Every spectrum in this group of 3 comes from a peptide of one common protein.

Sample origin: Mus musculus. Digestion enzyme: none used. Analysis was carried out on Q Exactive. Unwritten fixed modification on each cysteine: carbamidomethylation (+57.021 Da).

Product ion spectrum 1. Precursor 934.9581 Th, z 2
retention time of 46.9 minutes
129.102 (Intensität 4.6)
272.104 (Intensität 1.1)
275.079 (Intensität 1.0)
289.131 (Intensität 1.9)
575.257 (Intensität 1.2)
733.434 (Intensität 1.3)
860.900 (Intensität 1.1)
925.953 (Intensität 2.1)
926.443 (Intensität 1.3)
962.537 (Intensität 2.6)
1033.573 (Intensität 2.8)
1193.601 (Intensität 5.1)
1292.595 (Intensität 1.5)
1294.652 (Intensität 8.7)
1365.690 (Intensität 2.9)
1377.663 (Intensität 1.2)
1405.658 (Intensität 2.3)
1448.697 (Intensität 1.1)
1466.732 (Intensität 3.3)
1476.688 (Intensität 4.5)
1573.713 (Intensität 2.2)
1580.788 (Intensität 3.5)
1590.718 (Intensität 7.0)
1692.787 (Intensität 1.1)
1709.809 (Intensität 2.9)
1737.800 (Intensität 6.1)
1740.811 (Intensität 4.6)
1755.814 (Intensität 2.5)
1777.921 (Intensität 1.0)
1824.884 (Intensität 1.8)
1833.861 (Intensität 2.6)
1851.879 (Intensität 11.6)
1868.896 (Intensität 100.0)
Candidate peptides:
#1 KCNTATCATQRLANFL (0.99)
Peak labels: 272.104 [b2-NH3], 289.131 [b2], 575.257 [b5], 733.434 [y6], 860.900 [b15-NH3++], 925.953 [parent-H2O++], 926.443 [parent-NH3++], 962.537 [y8], 1033.573 [y9], 1193.601 [y10], 1292.595 [b11], 1294.652 [y11], 1365.690 [y12], 1377.663 [a12], 1405.658 [b12], 1448.697 [a13], 1466.732 [y13], 1476.688 [b13], 1573.713 [b14-NH3], 1580.788 [y14], 1590.718 [b14], 1709.809 [a15], 1737.800 [b15], 1740.811 [y15], 1868.896 [parent]

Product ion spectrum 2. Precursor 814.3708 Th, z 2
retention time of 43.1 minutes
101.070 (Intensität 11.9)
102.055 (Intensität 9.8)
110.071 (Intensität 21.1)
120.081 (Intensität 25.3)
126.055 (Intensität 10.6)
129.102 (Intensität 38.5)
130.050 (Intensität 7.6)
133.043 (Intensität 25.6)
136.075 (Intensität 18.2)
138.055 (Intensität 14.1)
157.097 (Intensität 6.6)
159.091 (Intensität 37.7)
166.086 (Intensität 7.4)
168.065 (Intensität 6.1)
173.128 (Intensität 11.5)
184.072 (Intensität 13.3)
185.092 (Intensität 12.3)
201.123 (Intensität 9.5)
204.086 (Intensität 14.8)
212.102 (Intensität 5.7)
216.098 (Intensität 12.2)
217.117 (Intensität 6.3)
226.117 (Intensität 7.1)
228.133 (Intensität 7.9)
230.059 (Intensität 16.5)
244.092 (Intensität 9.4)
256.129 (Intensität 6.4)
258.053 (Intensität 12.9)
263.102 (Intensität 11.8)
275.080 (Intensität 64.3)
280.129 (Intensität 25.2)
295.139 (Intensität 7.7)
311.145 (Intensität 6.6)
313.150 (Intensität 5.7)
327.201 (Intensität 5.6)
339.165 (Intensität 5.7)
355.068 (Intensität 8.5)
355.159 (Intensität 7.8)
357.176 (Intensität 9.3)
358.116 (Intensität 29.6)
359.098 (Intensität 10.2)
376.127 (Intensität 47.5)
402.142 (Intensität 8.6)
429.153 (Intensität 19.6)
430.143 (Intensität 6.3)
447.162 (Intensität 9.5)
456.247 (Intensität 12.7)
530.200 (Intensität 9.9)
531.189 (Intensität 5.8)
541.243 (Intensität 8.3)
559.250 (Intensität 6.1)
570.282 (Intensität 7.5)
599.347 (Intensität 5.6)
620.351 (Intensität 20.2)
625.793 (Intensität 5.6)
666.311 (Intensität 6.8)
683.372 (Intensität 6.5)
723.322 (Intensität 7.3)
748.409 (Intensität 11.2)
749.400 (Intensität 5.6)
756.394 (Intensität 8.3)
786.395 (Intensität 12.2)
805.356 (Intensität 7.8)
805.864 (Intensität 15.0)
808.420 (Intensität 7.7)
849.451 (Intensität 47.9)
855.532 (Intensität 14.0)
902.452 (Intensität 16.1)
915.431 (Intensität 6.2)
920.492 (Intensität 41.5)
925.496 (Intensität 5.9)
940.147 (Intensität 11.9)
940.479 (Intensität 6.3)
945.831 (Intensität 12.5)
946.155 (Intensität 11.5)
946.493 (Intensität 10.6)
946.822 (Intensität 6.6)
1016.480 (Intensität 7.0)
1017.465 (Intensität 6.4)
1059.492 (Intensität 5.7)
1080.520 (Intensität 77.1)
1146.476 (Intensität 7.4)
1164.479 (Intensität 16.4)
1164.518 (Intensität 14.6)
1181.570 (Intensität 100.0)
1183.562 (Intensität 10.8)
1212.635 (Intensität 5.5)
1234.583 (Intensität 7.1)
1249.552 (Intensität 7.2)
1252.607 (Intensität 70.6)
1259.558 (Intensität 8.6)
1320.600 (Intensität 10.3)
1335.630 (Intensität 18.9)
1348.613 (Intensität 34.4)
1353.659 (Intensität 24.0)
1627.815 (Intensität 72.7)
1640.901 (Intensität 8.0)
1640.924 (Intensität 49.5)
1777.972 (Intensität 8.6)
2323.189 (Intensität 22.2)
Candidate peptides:
#1 CNTATCATQRLANF (0.99)
Peak labels: 101.070 [Imm-Q], 120.081 [Imm-F], 133.043 [a1], 166.086 [y1], 216.098 [int. NT], 258.053 [b2-NH3], 263.102 [y2-NH3], 275.080 [b2], 280.129 [y2], 358.116 [b3-H2O], 359.098 [b3-NH3], 376.127 [b3], 429.153 [b4-H2O], 430.143 [b4-NH3], 447.162 [b4], 530.200 [b5-H2O], 531.189 [b5-NH3], 620.351 [y5], 723.322 [b13-NH3++], 748.409 [y6], 805.356 [parent-H2O++], 805.864 [parent-NH3++], 849.451 [y7], 920.492 [y8], 1080.520 [y9], 1146.476 [b10-H2O], 1164.479 [b10], 1181.570 [y10], 1234.583 [y11-H2O], 1252.607 [y11], 1259.558 [b11-H2O], 1335.630 [y12-H2O], 1348.613 [b12], 1353.659 [y12]

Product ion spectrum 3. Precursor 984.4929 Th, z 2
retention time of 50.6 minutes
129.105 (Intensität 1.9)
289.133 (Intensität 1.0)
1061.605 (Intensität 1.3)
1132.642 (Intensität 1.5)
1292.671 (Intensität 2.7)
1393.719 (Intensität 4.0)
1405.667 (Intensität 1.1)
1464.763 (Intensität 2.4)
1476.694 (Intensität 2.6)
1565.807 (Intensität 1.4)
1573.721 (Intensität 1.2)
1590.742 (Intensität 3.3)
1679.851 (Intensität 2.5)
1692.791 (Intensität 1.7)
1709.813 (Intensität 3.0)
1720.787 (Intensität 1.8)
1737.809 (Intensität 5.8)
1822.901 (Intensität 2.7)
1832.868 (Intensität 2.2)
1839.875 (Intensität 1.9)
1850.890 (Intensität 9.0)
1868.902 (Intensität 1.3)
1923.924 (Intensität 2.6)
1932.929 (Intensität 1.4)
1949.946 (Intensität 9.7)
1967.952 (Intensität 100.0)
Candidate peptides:
#1 KCNTATCATQRLANFLV (0.99)
Peak labels: 289.133 [b2], 1061.605 [y9], 1132.642 [y10], 1292.671 [y11], 1393.719 [y12], 1405.667 [b12], 1464.763 [y13], 1476.694 [b13], 1565.807 [y14], 1573.721 [b14-NH3], 1590.742 [b14], 1679.851 [y15], 1709.813 [a15], 1720.787 [b15-NH3], 1737.809 [b15], 1822.901 [a16], 1832.868 [b16-H2O], 1839.875 [y16], 1850.890 [b16]

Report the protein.
Islet amyloid polypeptide (Iapp, P12968).

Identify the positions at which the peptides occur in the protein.
KCNTATCATQRLANFL (38-53), KCNTATCATQRLANFLV (38-54), CNTATCATQRLANF (39-52).

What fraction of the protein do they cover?
Sequence coverage is 18% (17 of 93 residues).